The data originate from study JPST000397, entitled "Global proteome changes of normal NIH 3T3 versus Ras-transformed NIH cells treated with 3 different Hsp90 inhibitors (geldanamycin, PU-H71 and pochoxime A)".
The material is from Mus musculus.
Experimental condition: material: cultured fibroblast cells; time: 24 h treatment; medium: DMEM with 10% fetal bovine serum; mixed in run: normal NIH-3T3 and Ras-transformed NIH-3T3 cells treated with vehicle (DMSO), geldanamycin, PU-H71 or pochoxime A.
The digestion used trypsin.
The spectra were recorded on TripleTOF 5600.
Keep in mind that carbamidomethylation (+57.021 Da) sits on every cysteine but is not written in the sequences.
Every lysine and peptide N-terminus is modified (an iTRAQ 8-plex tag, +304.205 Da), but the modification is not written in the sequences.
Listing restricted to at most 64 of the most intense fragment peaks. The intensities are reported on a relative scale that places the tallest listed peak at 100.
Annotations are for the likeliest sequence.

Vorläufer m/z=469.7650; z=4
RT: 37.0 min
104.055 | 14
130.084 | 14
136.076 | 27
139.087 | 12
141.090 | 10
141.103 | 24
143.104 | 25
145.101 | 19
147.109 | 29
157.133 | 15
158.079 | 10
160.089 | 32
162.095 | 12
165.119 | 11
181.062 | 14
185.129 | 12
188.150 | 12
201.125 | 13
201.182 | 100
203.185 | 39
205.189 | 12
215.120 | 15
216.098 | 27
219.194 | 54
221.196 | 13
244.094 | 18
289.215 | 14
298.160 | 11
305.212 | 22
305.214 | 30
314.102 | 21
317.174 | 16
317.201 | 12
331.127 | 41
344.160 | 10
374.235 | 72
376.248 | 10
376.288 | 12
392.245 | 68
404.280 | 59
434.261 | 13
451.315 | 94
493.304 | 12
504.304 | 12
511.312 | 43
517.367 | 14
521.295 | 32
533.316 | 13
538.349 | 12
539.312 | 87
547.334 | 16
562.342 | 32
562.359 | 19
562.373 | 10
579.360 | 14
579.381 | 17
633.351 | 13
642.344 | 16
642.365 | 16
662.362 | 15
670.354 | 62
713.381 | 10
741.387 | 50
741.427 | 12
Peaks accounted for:
451.315 y(1) +K
579.381 y(2) +Q
392.245 b(1) +S
539.312 b(2) +F
670.354 b(3) +M
741.387 b(4) +A
562.342 y(2)-17
521.295 b(2)-18
511.312 a(2)
642.365 a(3)
331.127 int. SQD
104.055 imm. M
305.212 intact tag
What it could be:
1. SFMALSQDIQK: 0.99
Mass error: -4.1 ppm | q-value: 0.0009 | From protein: Caprin-1 (Caprin1, Q60865) | Observed mass: 1875.031 Da